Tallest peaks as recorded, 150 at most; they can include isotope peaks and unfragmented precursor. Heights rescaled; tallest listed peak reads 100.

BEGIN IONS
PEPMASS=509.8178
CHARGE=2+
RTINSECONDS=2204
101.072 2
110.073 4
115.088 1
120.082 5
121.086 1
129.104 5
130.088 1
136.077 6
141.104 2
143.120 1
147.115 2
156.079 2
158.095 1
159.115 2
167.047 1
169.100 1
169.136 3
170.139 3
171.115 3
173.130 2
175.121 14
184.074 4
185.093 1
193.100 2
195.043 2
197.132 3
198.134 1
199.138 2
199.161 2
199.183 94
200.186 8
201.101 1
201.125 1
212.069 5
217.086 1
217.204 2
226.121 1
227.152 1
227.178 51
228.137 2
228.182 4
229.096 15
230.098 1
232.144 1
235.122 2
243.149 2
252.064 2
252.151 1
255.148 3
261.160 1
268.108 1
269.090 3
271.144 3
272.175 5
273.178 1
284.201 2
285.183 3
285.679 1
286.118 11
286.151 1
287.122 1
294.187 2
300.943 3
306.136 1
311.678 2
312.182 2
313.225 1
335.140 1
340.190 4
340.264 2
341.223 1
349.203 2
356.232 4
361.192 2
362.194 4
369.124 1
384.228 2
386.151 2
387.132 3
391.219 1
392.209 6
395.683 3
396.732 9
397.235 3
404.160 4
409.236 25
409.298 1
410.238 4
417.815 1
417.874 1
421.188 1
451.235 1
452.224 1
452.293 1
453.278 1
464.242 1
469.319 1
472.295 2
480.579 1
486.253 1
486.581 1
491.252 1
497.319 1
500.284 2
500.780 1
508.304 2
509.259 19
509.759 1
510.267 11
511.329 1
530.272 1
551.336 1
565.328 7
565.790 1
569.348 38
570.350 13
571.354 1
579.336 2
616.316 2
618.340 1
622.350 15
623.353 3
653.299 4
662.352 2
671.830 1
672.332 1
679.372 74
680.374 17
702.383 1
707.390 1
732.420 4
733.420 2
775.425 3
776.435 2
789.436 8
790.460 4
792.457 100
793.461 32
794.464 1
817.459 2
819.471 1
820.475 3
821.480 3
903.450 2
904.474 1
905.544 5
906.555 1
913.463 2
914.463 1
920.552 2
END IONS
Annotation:
110.073 → imm. H
143.120 → internal LG-28
158.095 → y1-17
169.136 → internal VP-28
171.115 → internal LG
175.121 → y1
197.132 → internal VP
199.183 → a2
200.186 → a2+i
227.178 → b2
228.137 → internal LGG
228.182 → b2+i
235.122 → internal PH
271.144 → internal GGGV
284.201 → internal ILG
311.678 → y6^2
340.190 → y7^2
340.264 → b3
341.223 → internal ILGG
392.209 → y3-17
396.732 → y8^2
397.235 → y8^2+i
409.236 → y3
410.238 → y3+i
453.278 → y9^2
565.328 → y5
622.350 → y6
623.353 → y6+i
662.352 → y7-17
679.372 → y7
680.374 → y7+i
775.425 → y8-17
776.435 → y8-17+i
792.457 → y8
793.461 → y8+i
794.464 → y8+2i
905.544 → y9
ID: IILGGGVPHR
Confidence: very high, 98%
Could also be: -
PTMs: none
Formula: C46H79N15O11
Calculated mass: 1017.6083 Da
Precursor error: +12.5 ppm
Bond coverage: 7 of 9

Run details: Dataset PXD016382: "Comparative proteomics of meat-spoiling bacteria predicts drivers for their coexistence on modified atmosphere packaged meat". Sample details: material: bacterial cells; medium: meat simulation medium; time: exponential growth phase. Digestion enzyme: trypsin. Precursors were fragmented using HCD; instrument: Q Exactive HF-X.